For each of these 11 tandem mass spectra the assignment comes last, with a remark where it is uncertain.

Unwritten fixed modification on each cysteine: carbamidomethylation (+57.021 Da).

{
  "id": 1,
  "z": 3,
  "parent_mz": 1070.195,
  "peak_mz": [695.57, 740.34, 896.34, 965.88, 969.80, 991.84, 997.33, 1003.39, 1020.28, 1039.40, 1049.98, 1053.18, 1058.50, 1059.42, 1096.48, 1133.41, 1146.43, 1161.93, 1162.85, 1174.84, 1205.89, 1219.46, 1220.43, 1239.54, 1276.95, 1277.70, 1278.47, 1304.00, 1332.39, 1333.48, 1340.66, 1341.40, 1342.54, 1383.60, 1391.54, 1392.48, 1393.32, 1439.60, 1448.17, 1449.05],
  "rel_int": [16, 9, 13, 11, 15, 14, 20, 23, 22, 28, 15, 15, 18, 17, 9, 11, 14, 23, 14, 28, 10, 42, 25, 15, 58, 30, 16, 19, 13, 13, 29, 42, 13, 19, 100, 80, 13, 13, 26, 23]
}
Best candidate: SNLLTQDNGILTFSN[+0.9840]LSPGQYYFKPMMK - 40%; or SNLLTQDN[+0.9840]GILTFSNLSPGQYYFKPMMK - 25%; or SNLLTQDNGILTFSNLSPGQ[+0.9840]YYFKPMMK - 15%
Annotated peaks (first sequence): 695.57 y_11^2, 896.34 y_15^2, 1219.46 y_21^2, 1276.95 y_22^2, 1340.66 y_23^2, 1391.54 y_24^2, 1448.17 y_25^2, 1003.39 y_26^3, 1133.41 b_21^2 or y_19^2

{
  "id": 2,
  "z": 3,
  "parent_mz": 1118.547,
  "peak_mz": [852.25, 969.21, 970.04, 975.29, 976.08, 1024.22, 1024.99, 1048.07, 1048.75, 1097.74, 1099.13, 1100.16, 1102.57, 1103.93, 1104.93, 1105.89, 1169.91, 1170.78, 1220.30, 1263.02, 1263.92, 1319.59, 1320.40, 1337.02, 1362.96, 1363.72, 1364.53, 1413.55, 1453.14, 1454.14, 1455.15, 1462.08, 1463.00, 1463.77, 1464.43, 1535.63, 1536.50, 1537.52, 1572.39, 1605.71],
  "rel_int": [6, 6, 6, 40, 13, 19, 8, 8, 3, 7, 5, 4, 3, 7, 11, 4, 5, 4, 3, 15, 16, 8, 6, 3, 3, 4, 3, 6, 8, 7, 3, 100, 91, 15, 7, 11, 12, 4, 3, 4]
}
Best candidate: [+43.0058]-GIAFPTSISVNNCVCHFSPLKSDQDYILK - 35%
Annotated peaks: 1263.02 y_21^2, 1362.96 y_23^2, 1462.08 y_25^2, 1535.63 y_26^2, 1024.22 y_26^3, 1102.57 a_11, 975.29 y_16^2 or y_25^3, 1319.59 y_11 or y_22^2, 1453.14 y_25-H2O^2 or y_25-NH3^2

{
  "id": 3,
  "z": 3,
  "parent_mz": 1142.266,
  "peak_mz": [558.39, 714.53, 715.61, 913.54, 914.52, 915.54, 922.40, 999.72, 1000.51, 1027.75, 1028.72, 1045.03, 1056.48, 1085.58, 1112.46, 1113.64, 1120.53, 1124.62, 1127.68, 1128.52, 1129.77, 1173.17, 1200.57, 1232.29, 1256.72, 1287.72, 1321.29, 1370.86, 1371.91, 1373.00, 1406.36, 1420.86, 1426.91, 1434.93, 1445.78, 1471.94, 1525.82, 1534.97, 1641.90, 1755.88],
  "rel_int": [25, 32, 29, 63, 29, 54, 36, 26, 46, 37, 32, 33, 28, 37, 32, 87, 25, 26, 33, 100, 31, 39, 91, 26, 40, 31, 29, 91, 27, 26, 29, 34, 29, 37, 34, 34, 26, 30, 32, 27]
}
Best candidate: [+43.0058]-ASLDRPFTNLESAFYSIVGLSSLGAQVPDAKK - 25%
Annotated peaks: 558.39 y_5, 913.54 y_9, 1113.64 y_11, 1200.57 y_12, 1370.86 y_14, 1287.72 b_11, 1445.78 b_13, 1755.88 b_15, 922.40 b_16^2, 1056.48 b_19^2, 1256.72 b_23^2, 914.52 y_9+i

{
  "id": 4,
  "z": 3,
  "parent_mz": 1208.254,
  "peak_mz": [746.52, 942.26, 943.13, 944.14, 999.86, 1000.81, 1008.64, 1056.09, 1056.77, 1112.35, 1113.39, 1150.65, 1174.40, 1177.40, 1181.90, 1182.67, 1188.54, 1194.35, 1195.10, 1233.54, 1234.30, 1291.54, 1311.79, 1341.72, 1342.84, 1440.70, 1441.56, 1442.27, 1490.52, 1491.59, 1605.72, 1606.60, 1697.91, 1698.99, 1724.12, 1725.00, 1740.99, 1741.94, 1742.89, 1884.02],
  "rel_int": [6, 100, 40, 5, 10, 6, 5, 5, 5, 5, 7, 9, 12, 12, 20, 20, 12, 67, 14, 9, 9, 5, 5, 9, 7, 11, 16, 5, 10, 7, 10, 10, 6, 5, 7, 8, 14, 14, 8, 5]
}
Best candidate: [+43.0058]-NQKDDVAQTDLLQIDPNFGSKEDFDSLLQSAK - 30%
Annotated peaks: 746.52 y_7, 1008.64 y_9, 999.86 y_18^2, 1056.09 y_19^2, 1233.54 y_22^2, 1440.70 y_26^2, 1490.52 y_27^2, 1605.72 y_29^2, 1740.99 b_15, 942.26 y_17^2 or b_8, 1741.94 b_15+i

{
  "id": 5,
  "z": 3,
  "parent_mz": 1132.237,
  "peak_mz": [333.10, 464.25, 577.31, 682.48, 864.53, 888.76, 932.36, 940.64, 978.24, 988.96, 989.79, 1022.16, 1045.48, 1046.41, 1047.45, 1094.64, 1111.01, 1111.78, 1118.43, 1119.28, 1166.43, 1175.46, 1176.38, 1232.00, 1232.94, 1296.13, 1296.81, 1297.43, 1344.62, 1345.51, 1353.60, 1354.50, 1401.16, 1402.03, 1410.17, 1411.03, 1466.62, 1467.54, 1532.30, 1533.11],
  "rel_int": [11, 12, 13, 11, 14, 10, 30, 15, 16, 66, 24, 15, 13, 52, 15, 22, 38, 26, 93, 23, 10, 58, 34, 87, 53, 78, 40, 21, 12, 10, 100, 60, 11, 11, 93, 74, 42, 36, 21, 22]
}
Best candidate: [+43.0058]-AFAMIIDKLEEDISSSMTNSTAASRPPVTLR - 35%
Annotated peaks: 682.48 y_6, 932.36 y_18^2, 988.96 y_19^2, 1111.01 y_21^2, 1232.00 y_23^2, 1296.13 y_24^2, 1353.60 y_25^2, 1410.17 y_26^2, 1466.62 y_27^2, 333.10 b_3, 464.25 b_4, 577.31 b_5, 1046.41 b_9, 1175.46 b_10, 1166.43 y_22-NH3^2 or y_22-H2O^2, 1344.62 y_25-NH3^2 or y_25-H2O^2, 1401.16 y_26-NH3^2 or y_26-H2O^2, 1047.45 b_9+i, 1176.38 b_10+i

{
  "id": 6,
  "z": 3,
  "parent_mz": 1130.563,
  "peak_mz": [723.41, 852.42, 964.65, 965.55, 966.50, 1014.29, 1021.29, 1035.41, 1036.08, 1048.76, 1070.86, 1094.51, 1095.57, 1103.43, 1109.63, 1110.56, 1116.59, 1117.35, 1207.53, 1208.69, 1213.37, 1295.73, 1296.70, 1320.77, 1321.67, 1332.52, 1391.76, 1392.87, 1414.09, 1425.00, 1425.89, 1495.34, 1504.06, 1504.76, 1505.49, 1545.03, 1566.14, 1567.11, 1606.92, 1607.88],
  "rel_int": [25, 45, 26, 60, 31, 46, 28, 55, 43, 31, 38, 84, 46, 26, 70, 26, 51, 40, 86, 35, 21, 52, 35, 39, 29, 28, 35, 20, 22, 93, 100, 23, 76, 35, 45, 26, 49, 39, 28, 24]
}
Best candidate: IVKPNGEK[+43.0058]PDEFESGISQALLELEM[+15.9949]NSDLK - 15%; or IVK[+43.0058]PNGEKPDEFESGISQALLELEM[+15.9949]NSDLK - 10%; or [+43.0058]-IVKPNGEKPDEFESGISQALLELEM[+15.9949]NSDLK - 5%
Annotated peaks (first sequence): 723.41 y_6, 852.42 y_7, 965.55 y_8, 1094.51 y_9, 1207.53 y_10, 1320.77 y_11, 1391.76 y_12, 1606.92 y_14, 1070.86 y_19^2, 1035.41 b_19^2, 1213.37 b_22^2, 1566.14 b_28^2, 966.50 y_8+i, 1095.57 y_9+i, 1208.69 y_10+i, 1321.67 y_11+i, 1392.87 y_12+i, 1607.88 y_14+i

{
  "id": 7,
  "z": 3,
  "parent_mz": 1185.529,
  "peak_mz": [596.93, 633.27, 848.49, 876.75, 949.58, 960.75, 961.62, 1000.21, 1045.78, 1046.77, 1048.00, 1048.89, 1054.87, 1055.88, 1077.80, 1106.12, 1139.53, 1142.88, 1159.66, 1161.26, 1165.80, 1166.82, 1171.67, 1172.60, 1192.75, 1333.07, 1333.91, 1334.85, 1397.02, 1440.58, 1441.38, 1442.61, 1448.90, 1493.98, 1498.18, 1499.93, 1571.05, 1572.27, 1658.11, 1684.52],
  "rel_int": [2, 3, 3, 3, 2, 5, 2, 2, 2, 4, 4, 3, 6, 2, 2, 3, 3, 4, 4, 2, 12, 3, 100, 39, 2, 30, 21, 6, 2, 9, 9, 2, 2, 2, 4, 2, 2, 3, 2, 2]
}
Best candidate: [+43.0058]-PTGDFDSKPSWADQVEEEGEDDKCVTSELLK - 30%
Annotated peaks: 949.58 y_8, 1192.75 y_10, 596.93 y_10^2, 876.75 y_15^2, 1054.87 y_18^2, 1333.07 y_23^2, 1397.02 y_24^2, 1440.58 y_25^2, 960.75 y_25^3, 1048.00 y_27^3

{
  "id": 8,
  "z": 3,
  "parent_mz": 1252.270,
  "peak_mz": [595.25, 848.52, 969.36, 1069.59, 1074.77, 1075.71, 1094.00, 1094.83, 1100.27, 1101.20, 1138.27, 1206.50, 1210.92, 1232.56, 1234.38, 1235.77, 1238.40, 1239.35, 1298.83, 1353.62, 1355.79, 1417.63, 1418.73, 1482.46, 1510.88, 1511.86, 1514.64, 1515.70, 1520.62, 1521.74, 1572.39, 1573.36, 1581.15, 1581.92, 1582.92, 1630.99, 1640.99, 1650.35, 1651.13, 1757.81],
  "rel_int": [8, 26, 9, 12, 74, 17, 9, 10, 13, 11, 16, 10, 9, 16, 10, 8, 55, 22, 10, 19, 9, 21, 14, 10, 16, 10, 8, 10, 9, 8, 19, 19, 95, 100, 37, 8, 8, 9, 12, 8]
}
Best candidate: [+43.0058]-SVDLHPTEPWMLASLYNGSVCVWNHETQTLVK - 35%
Annotated peaks: 1069.59 y_9, 1514.64 y_12, 1757.81 y_15, 1074.77 y_18^2, 1417.63 y_24^2, 1581.15 y_27^2, 1100.27 y_28^3, 595.25 b_5, 1520.62 b_13, 1521.74 b_13+i

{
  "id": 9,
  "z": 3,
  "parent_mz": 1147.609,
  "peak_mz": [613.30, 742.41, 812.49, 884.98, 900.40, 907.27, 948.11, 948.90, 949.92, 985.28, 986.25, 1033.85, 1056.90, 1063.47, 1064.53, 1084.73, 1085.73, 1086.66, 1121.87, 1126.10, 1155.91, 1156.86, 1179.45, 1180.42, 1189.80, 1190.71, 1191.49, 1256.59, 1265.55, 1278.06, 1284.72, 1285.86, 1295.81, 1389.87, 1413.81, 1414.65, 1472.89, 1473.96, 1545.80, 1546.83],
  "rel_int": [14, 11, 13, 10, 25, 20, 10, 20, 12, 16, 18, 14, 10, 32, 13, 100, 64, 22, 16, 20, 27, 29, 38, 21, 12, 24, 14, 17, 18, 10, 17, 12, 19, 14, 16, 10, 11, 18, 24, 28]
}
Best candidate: [+43.0058]-LAGAWASEAYSPQGLKPVVSTEAPPIIFATPTK - 40%
Annotated peaks: 1084.73 y_10, 1284.72 y_12, 1472.89 y_14, 884.98 y_17^2, 948.90 y_18^2, 1033.85 y_20^2, 1189.80 y_23^2, 613.30 b_6, 900.40 b_9, 1063.47 b_10, 1545.80 b_15, 985.28 b_19^2, 1179.45 b_23^2, 1064.53 b_10+i, 1085.73 y_10+i, 1285.86 y_12+i, 1546.83 b_15+i

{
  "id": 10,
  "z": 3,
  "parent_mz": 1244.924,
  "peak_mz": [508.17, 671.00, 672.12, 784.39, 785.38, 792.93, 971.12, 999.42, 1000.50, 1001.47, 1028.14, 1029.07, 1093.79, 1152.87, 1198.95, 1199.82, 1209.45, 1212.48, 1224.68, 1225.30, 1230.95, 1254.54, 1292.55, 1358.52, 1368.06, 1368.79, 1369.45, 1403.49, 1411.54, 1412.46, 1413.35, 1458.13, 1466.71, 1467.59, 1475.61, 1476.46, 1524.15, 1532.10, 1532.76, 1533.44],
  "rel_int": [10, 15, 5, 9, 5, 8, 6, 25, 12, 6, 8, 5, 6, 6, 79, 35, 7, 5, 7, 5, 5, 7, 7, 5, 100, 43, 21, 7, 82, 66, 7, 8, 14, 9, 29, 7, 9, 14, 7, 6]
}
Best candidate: [+43.0058]-GYEDYLQSPLQPLMDNLESQTYEVFEKDPIK - 40%
Annotated peaks: 1368.79 y_11, 1028.14 y_17^2, 1093.79 y_18^2, 1198.95 y_20^2, 1368.06 y_23^2, 1411.54 y_24^2, 1475.61 y_25^2, 1532.10 y_26^2, 508.17 b_4, 671.00 b_5, 784.39 b_6, 999.42 b_8, 1209.45 b_10, 1224.68 b_21-H2O^2, 1466.71 y_25-NH3^2 or y_25-H2O^2, 672.12 b_5+i, 785.38 b_6+i, 1000.50 b_8+i

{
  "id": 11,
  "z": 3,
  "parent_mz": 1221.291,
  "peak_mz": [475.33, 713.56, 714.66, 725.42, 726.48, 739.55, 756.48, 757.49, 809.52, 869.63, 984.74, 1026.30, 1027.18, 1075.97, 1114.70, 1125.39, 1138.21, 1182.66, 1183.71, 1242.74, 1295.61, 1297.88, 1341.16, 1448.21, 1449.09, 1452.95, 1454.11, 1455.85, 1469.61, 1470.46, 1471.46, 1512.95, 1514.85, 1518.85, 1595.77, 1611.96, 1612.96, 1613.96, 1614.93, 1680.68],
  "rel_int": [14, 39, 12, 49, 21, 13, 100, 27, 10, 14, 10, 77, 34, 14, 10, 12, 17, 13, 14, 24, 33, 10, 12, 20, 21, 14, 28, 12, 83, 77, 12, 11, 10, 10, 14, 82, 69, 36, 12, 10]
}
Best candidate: IQDVGLVPMGGVMSGAVPAAAAQEAVEEDIPIAK[+43.0058]ER - 40%
Annotated peaks: 475.33 y_3, 756.48 y_6, 869.63 y_7, 984.74 y_8, 1242.74 y_10, 1026.30 y_19^2, 1075.97 y_20^2, 1469.61 y_29^2, 1518.85 y_30^2, 725.42 b_7, 1297.88 b_13, 1512.95 b_16, 1611.96 b_17, 1454.11 b_30^2, 739.55 y_6-NH3, 726.48 b_7+i, 757.49 y_6+i, 1612.96 b_17+i

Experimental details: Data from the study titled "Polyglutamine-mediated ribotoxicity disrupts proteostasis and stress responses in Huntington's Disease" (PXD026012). The study's record names Homo sapiens and Mus musculus. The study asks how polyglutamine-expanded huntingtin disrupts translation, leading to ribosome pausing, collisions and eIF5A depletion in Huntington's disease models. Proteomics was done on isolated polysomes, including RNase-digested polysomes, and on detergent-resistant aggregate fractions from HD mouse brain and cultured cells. Peptides were generated by digestion with trypsin. Fragment m/z values are accurate only to about 0.5.